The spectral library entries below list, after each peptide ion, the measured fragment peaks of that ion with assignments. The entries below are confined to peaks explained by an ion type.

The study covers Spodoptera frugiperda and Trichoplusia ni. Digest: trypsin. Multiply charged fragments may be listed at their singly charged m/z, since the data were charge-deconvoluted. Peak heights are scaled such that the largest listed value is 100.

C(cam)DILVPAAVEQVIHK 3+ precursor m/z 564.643
129.1021,9 y1-H2O
130.0860,6 y1-NH3
133.0428,4 a1
147.1129,19 y1
240.1344,9 PAA internal
266.1618,4 y2-H2O
276.0654,26 b2
284.1725,18 y2
361.1535,8 a3
502.2382,13 b4
595.8524,7 y11++
601.3054,22 b5
624.3842,8 y5
753.4271,30 y6
852.4954,14 y7
923.5333,15 y8
994.5621,10 y9
1091.6212,100 y10
Conf.: near certain, 99%

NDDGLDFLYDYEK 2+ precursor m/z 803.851
129.1024,6 y1-H2O
130.0862,4 y1-NH3
136.0755,11 Y immonium
147.1126,18 y1
202.0824,16 a2
213.0499,10 b2-NH3
230.0772,33 b2
235.1074,5 DF-CO internal
258.1444,13 y2-H2O
263.1023,12 DF internal
276.1562,12 y2
286.1406,5 DGL internal
288.0827,10 DDG internal
327.0946,10 b3-H2O
328.0764,4 b3-NH3
345.1020,18 b3
376.1895,18 LDF internal
385.0970,6 b4-NH3
392.1821,9 LYD internal
401.1653,4 DDGL internal
402.1256,19 b4
408.1426,4 DYE internal
439.2196,38 y3
442.1593,4 YDY internal
554.2463,45 y4
571.2076,4 YDYE internal
717.3100,64 y5
830.3928,40 y6
977.4572,49 y7
1092.4915,100 y8
1262.5955,28 y10
1377.6187,30 y11
Conf.: near certain, 99%